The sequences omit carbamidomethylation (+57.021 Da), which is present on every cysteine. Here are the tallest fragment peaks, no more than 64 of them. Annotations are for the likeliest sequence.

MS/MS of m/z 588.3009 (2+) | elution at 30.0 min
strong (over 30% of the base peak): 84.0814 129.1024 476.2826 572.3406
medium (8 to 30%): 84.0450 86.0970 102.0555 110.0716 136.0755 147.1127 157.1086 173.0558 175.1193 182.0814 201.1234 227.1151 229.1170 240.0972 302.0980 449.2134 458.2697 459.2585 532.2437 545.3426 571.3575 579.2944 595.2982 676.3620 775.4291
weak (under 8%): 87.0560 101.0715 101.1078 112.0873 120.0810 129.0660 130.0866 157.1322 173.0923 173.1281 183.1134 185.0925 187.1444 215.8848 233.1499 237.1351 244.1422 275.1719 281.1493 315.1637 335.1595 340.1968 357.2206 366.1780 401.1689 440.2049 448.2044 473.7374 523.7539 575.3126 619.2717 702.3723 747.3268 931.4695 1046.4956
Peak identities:
147.1127,y1
275.1719,y3
575.3126,y7
676.3620,y8
775.4291,y9
173.0558,b2
302.0980,b3
401.1689,b4
129.1024,y1-H2O
130.0866,y1-NH3
579.2944,precursor-H2O²⁺
84.0450,immonium E-H2O
84.0814,immonium K-NH3
101.1078,immonium K
102.0555,immonium E
Top candidate: GDEVVTSGGVAGK
Probability: 90%
Modified residues: none
Calculated monoisotopic mass: 1174.5830 Da
Intensity explained: 26%
Backbone bonds with an ion: 7 of 12
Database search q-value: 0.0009
Neutral mass: 1174.587 Da
Residues the ladder does not order: G1-D2, S7-V10, A11-G12

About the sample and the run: Digestion: trypsin. Mass spectrometer: Q Exactive HF-X. Fragmentation method: HCD.